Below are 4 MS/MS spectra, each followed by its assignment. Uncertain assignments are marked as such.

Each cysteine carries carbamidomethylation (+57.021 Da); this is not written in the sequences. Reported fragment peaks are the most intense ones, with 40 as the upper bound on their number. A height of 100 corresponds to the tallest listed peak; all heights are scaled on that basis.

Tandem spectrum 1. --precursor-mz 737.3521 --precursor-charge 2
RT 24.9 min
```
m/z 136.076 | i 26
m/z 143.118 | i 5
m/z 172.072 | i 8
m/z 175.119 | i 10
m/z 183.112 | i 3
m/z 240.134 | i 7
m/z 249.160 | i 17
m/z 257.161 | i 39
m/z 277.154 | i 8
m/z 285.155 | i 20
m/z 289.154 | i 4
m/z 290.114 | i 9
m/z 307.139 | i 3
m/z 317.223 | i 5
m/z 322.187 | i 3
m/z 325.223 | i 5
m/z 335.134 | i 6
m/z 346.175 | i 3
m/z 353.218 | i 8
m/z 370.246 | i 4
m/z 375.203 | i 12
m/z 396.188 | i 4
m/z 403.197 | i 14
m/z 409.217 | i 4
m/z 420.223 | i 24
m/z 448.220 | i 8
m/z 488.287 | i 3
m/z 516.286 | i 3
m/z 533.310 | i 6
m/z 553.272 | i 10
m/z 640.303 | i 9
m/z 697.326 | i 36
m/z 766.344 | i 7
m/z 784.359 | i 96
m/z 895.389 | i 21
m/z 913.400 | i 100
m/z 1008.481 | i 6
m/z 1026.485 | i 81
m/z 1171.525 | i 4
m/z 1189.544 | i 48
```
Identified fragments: 175.119 is y1 +R, 322.187 is y2 +F, 409.217 is y3 +S, 553.272 is y5 +GS, 640.303 is y6 +S, 697.326 is y7 +G, 784.359 is y8 +S, 913.400 is y9 +E, 1026.485 is y10 +L, 1189.544 is y11 +Y, 172.072 is b3 +GGG, 285.155 is b4 +L, 448.220 is b5 +Y, 766.344 is y8-H2O, 895.389 is y9-H2O, 1008.481 is y10-H2O, 257.161 is a4, 420.223 is a5, 249.160 is int LY-CO, 277.154 is int LY, 136.076 is imm Y
Best candidate: GGGLYLESGSGSSFR 75%

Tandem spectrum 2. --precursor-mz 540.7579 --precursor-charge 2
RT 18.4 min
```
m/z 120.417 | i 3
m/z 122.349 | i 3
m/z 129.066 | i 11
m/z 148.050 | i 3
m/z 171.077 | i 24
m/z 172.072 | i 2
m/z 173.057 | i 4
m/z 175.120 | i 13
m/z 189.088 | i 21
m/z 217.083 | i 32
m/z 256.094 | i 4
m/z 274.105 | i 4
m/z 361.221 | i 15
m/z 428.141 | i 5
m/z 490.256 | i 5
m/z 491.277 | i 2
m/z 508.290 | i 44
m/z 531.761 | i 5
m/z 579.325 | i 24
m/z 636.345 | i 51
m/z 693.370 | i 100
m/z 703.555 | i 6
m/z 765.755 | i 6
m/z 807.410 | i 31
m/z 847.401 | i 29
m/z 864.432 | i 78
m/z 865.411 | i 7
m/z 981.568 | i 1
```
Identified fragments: 175.120 is y1 +R, 361.221 is y3 +SV, 508.290 is y4 +F, 579.325 is y5 +A, 636.345 is y6 +G, 693.370 is y7 +G, 807.410 is y8 +N, 864.432 is y9 +G, 217.083 is b2 +TD, 274.105 is b3 +G, 847.401 is y9-NH3, 256.094 is b3-H2O, 428.141 is b5-NH3, 189.088 is a2, 129.066 is int GA, 172.072 is int GN, 173.057 is int DG
Best candidate: TDGNGGAFSVR 75%

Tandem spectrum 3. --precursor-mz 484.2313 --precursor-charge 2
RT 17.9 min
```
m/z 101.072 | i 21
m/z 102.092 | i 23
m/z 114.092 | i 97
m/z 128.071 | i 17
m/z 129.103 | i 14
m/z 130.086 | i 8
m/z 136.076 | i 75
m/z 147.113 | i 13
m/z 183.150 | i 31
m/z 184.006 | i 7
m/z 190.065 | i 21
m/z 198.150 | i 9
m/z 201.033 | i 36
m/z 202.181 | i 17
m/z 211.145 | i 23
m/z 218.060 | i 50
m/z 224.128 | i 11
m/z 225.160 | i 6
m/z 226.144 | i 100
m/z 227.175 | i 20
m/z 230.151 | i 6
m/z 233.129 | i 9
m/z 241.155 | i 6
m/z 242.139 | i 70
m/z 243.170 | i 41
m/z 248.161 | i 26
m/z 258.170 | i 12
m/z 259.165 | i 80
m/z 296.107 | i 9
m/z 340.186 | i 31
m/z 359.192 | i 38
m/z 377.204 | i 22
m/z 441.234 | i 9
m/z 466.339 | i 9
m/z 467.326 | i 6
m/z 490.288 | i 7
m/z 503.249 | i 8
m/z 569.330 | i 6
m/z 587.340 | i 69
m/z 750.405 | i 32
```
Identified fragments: -
Best candidate: unknown

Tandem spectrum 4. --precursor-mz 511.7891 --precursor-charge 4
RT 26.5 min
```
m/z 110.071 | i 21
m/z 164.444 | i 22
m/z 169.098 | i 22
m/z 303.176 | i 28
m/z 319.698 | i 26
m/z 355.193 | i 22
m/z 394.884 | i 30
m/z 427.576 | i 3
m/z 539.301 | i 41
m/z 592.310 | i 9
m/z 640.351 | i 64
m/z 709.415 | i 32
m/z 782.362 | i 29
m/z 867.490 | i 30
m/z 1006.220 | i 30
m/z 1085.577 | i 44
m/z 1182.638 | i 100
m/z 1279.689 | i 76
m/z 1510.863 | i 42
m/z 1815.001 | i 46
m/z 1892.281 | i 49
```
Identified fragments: 303.176 is y2 +QR, 539.301 is y4 +HV, 709.415 is y6 +AV, 867.490 is y8 +SA, 1085.577 is y10 +AF, 1182.638 is y11 +P, 394.884 is y11+++, 1279.689 is y12 +P, 640.351 is y12++, 169.098 is int PA, 110.071 is imm H
Best candidate: VPEKPTLPPAFSAAVHVQR 90%
Calculated monoisotopic mass: 2043.1265 Da | Precursor error: +0.4 ppm

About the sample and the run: Species of origin: Acanthamoeba castellanii str. Neff. The enzyme used for digestion was trypsin.